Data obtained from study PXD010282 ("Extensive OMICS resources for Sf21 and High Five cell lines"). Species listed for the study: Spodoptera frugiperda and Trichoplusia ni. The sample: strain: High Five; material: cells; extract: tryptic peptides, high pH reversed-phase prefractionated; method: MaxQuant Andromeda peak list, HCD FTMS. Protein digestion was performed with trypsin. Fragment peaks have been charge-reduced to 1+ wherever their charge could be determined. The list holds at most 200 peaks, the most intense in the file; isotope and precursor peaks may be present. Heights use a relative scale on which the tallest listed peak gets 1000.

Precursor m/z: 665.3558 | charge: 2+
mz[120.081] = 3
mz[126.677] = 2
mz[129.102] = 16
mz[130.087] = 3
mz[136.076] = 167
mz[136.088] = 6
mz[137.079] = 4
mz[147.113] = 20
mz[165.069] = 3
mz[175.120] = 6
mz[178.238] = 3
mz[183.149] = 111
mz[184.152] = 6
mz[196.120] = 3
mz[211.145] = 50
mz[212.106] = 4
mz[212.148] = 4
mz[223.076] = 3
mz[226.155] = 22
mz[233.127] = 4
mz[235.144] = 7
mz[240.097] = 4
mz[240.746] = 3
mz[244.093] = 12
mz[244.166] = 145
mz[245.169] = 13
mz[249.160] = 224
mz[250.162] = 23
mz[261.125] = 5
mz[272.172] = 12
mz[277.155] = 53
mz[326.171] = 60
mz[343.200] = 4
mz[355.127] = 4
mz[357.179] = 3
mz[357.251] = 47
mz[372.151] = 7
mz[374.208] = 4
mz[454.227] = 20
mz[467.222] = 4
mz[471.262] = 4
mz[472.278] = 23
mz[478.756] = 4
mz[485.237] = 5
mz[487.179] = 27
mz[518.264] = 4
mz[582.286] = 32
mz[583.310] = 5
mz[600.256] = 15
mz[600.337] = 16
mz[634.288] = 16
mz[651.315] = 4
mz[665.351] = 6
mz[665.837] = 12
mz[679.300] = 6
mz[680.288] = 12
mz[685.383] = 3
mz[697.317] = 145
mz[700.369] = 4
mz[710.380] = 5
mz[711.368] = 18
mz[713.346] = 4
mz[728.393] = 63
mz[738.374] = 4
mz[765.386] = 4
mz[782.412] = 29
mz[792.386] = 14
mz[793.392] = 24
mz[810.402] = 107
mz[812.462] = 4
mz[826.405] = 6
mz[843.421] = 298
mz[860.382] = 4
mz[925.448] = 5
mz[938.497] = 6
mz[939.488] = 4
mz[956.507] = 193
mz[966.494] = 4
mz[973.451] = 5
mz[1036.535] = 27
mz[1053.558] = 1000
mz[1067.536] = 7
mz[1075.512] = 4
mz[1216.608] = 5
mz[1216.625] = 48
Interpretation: IYPLDQQDLPK
Certainty: 0.99
Next best: nothing close
Modified residues: none; Formula: C61H96N14O19; Mass error: -0.4 ppm; Explained intensity: 88%; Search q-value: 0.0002; Source protein: Translation initiation factor eIF2B subunit alpha (LOC113492631, A0A7E5VCI0); Species: Trichoplusia ni; Stretches of unproven order: none
Annotation: 129.102: y1-H2O, 130.087: y1-NH3, 136.076: imm Y, 137.079: imm Y isotope, 147.113: y1, 183.149: int. PL-CO, 184.152: int. PL-CO isotope, 211.145: int. PL, 212.148: int. PL isotope, 226.155: y2-H2O, 233.127: int. YP-CO, 244.093: int. DQ, 244.166: y2, 245.169: y2 isotope, 249.160: a2, 250.162: a2 isotope, 261.125: int. YP, 277.155: b2, 326.171: int. PLD, 357.179: int. LDQ, 357.251: y3, 372.151: int. DQQ, 374.208: b3, 454.227: int. PLDQ, 472.278: y4, 478.756: y8 2+, 485.237: int. LDQQ, 487.179: int. DQQD, 582.286: int. PLDQQ, 583.310: y5-NH3, 600.337: y5, 697.317: int. PLDQQD, 710.380: y6-H2O, 711.368: y6-NH3, 713.346: b6-NH3, 728.393: y6, 843.421: y7, 938.497: y8-H2O, 939.488: y8-NH3, 956.507: y8, 1036.535: y9-NH3, 1053.558: y9, 1216.625: y10